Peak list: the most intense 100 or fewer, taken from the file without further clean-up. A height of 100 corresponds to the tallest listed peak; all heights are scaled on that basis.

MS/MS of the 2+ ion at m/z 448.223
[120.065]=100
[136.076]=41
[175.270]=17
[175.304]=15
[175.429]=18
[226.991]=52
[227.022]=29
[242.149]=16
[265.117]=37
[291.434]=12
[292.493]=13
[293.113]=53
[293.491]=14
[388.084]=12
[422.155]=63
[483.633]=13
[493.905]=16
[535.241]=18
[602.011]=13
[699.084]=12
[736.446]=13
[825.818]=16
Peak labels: 120.07 -> y1+; 136.08 -> Imm-Y; 242.15 -> int LQ; 265.12 -> a2+; 293.11 -> b2+; 422.16 -> b3+; 535.24 -> b4+
Suggested sequence: YEELQIT
Confidence: fairly high, 95%
Chemical formula: C40H62N8O15 | Monoisotopic mass: 894.4335 Da | Bonds covered: 4 of 6 | Observed mass: 894.431 Da | Termini: one end was not made by the enzyme | Residues whose order the peaks leave open: Y1-E2, Q5-I6

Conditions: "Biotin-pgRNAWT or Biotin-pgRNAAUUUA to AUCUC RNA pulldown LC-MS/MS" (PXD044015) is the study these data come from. The sample was taken from Homo sapiens. The digesting enzyme was trypsin. Acquired on Orbitrap Exploris 480 with HCD.